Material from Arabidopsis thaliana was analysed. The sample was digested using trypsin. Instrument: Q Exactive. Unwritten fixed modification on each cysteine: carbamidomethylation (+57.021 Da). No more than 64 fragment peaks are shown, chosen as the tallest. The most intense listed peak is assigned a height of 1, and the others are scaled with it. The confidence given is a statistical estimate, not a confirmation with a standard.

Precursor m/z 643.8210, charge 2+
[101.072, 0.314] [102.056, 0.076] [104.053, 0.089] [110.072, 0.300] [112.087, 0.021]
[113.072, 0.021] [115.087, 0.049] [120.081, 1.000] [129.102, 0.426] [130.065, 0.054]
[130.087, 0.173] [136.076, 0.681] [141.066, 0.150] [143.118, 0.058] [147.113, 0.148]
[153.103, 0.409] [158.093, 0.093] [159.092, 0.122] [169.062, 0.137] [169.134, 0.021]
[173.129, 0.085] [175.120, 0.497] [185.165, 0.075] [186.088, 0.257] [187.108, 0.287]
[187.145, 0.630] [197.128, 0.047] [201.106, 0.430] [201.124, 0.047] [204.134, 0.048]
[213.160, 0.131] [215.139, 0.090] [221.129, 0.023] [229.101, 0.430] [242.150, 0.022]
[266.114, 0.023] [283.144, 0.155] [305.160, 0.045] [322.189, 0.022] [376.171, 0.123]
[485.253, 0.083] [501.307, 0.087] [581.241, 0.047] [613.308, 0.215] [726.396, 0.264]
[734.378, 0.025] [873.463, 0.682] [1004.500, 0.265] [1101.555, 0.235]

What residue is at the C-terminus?
The residue is arginine (R).

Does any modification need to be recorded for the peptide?
Nope.

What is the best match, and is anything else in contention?
1) ANPMFLQYFR 99%

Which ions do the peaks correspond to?
Imm-F (120.081); y6 (873.463); Imm-Y (136.076); y1 (175.120); PM internal (229.101); PM-CO internal (201.106); Imm-Q (101.072); y7 (1004.500); y5 (726.396); b2 (186.088); y8 (1101.555); y4 (613.308); b3 (283.144); b2-NH3 (169.062); PMF internal (376.171); a2 (158.093); Imm-M (104.053); y3 (485.253); y2-NH3 (305.160); b3-NH3 (266.114); y2 (322.189); LQ internal (242.150); Imm-R-NH3 (112.087)

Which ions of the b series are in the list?
b2 and b3.

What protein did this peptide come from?
Protein unc-50 homolog (C24_LOCUS7751, A0A5S9WYI3), residues 17 to 26; it is shared, with other genes numbering 3.

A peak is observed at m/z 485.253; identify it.
Peak at m/z 485.253, assigned y3: the last 3 residues (YFR), charge 1+.

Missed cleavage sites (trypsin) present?
Count: 0.